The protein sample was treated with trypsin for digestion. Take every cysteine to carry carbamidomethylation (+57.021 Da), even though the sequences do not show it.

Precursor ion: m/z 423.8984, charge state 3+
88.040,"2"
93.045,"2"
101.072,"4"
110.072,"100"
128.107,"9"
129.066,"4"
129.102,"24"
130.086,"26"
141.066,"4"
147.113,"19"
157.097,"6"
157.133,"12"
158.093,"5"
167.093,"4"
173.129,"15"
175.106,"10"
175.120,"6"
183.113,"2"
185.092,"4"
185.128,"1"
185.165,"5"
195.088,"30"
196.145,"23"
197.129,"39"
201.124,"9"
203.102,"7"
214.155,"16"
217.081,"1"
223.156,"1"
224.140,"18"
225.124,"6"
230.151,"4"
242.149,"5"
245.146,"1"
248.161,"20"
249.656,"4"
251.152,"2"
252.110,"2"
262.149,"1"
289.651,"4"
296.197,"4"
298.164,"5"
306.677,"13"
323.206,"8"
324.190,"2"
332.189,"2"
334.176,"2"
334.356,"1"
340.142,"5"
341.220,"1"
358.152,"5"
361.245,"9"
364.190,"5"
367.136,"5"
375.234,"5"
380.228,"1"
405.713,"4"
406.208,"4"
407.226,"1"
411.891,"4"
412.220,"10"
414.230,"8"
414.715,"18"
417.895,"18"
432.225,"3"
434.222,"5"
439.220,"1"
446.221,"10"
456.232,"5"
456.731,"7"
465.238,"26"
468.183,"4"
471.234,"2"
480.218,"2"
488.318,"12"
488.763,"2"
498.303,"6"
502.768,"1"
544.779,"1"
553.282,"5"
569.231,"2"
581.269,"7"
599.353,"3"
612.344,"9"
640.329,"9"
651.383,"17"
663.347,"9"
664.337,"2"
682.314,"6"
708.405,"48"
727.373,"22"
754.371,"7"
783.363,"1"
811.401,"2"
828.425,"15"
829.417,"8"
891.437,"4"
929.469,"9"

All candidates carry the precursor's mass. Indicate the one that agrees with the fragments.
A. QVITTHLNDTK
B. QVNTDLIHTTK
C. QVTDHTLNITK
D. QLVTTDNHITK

(D)
b and y ions matched: 9 for A, 5 for B, 5 for C and 15 for D.

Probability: 0.99
What each peak is: [(88.040, "immonium D"), (101.072, "a1"), (110.072, "immonium H"), (129.102, "y1-H2O"), (130.086, "y1-NH3"), (147.113, "y1"), (173.129, "int(VT-CO)"), (175.106, "int(TT-CO)"), (183.113, "int(VT-H2O)"), (185.092, "int(TT-H2O)"), (201.124, "int(VT)"), (203.102, "int(TT)"), (214.155, "a2"), (217.081, "int(TD)"), (223.156, "int(HI-CO)"), (224.140, "b2-H2O"), (225.124, "b2-NH3"), (230.151, "y2-H2O"), (242.149, "b2"), (248.161, "y2"), (249.656, "y4^2"), (251.152, "int(HI)"), (252.110, "int(NH)"), (298.164, "y5-NH3^2"), (306.677, "y5^2"), (323.206, "b3-H2O"), (324.190, "b3-NH3"), (341.220, "b3"), (361.245, "y3"), (364.190, "y6^2"), (367.136, "int(DNH)"), (405.713, "y7-H2O^2"), (414.715, "y7^2"), (417.895, "precursor-H2O^3"), (446.221, "b8-H2O^2"), (456.232, "y8-H2O^2"), (465.238, "y8^2"), (468.183, "int(TDNH)"), (480.218, "int(DNHI)"), (498.303, "y4"), (553.282, "b10-H2O^2"), (612.344, "y5"), (640.329, "b6-H2O"), (727.373, "y6"), (754.371, "b7-H2O"), (811.401, "y7-NH3"), (828.425, "y7"), (891.437, "b8-H2O"), (929.469, "y8")]
Likely also present: HGYILSR (2+), giving y1 175.120, b2 195.088, y2 262.149, b3 358.152, y3 375.234, b4 471.234, y4 488.318, y5 651.383, y6 708.405